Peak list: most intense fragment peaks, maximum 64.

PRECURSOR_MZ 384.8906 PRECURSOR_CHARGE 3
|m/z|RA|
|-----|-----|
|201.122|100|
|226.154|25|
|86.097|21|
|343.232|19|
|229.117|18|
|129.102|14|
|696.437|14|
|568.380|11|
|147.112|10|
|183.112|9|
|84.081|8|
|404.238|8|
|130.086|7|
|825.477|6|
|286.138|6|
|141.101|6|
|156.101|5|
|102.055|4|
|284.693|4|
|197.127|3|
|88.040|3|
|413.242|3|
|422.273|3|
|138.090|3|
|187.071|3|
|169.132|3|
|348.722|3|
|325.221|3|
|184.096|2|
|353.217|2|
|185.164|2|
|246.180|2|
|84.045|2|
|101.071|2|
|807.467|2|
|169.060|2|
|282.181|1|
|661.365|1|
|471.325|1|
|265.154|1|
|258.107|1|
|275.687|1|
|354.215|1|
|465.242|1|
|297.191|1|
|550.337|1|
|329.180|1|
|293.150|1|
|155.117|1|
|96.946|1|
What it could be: {"DLVEGAPKPVK": "99%"}
Formula: C52H89N13O16
Monoisotopic mass: 1151.6550 Da
Explained intensity: 88%
Bond coverage: 8 of 10
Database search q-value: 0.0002
Source protein: Multifunctional fusion protein (rplJL, A0A0K2G9H7)
Species: Nitrospira moscoviensis
Neutral mass: 1151.650 Da
Peaks accounted for: imm E-H2O (84.045), imm K-NH3 (84.081), imm L/I (86.097), a1 (88.040), imm E (102.055), y1-H2O (129.102), y1-NH3 (130.086), y1 (147.112), internal EG-H2O (169.060), internal PV-CO (169.132), internal EG (187.071), internal PV (197.127), a2 (201.122), internal PK (226.154), b2 (229.117), y2 (246.180), internal EGA (258.107), y5++ (284.693), internal VEG (286.138), internal APK (297.191), y3-H2O (325.221), y3 (343.232), y7++ (348.722), y8-H2O++ (404.238), y8++ (413.242), internal PKPV (422.273), y4 (471.325), y5 (568.380), y7 (696.437), y8-H2O (807.467), y8 (825.477)

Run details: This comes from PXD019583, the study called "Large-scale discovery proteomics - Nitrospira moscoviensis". The sample derives from Nitrospira moscoviensis. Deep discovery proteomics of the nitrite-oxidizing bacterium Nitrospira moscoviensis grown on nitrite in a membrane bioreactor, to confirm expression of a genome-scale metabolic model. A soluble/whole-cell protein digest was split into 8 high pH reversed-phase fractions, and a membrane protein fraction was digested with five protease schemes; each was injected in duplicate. Digestion was done with trypsin. MS/MS acquired on Q Exactive.